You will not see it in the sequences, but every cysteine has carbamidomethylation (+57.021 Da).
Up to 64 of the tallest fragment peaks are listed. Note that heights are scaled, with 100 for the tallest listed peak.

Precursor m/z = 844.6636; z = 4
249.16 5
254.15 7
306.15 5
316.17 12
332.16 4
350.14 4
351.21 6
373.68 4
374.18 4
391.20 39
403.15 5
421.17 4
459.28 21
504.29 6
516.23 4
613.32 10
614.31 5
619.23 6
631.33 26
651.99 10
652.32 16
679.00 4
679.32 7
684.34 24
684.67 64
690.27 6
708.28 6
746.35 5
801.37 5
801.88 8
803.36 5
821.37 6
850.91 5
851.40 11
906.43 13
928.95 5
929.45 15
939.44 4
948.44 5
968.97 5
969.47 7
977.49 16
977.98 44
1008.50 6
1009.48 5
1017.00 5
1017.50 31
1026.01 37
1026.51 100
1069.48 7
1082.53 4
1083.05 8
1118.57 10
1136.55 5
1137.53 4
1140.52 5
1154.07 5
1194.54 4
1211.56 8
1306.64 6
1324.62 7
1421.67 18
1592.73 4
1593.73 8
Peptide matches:
- NLYLSAEDYAALPPGVVSGHFEEAVN[+0.9840]GDQRR, 90%
Formula: C148H223N41O50
Error: +2.5 ppm
Backbone bonds with an ion: 14 of 30
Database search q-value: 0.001
Neutral mass: 3374.625 Da
Residues whose order the peaks leave open: N1-Y3, S5-D8, G15-V16, S18-V25, G27-D28, Q29-R31
Ions assigned:
249.16 5 none
254.15 7 int. PGV
306.15 5 int. YAA
316.17 12 y5++
332.16 4 none
350.14 4 int. DYA
351.21 6 int. PPGV
373.68 4 y6++
374.18 4 b3-NH3
391.20 39 b3
403.15 5 int. SAED
421.17 4 int. DYAA
459.28 21 y3
504.29 6 b4
516.23 4 none
613.32 10 y5-H2O
614.31 5 y5-NH3
619.23 6 none
631.33 26 y5
651.99 10 none
652.32 16 y18+++
679.00 4 none
679.32 7 none
684.34 24 none
684.67 64 y19+++
690.27 6 none
708.28 6 none
746.35 5 y6
801.37 5 none
801.88 8 y14++
803.36 5 none
821.37 6 none
850.91 5 none
851.40 11 y15++
906.43 13 b8
928.95 5 none
929.45 15 y17++
939.44 4 none
948.44 5 none
968.97 5 y18-H2O++
969.47 7 y18-NH3++
977.49 16 none
977.98 44 y18++
1008.50 6 none
1009.48 5 none
1017.00 5 none
1017.50 31 y19-H2O++
1026.01 37 none
1026.51 100 y19++
1069.48 7 b9
1082.53 4 none
1083.05 8 y20++
1118.57 10 y21++
1136.55 5 none
1137.53 4 none
1140.52 5 b10
1154.07 5 y22++
1194.54 4 b11-NH3
1211.56 8 b11
1306.64 6 b12-H2O
1324.62 7 none
1421.67 18 none
1592.73 4 b30-NH3++
1593.73 8 none

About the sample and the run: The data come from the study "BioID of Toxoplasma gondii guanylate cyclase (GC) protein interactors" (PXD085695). The sample material stems from Toxoplasma gondii RH. Sample conditions: strain: RH; material: tachyzoites (purified from human foreskin fibroblasts); treatment: biotin 160 µM; time: 18 h; medium: D10 medium on human foreskin fibroblasts; extract: streptavidin pull-down of biotinylated proteins, on-bead trypsin digest. Enzyme used for proteolysis: trypsin. The instrument used was Q Exactive.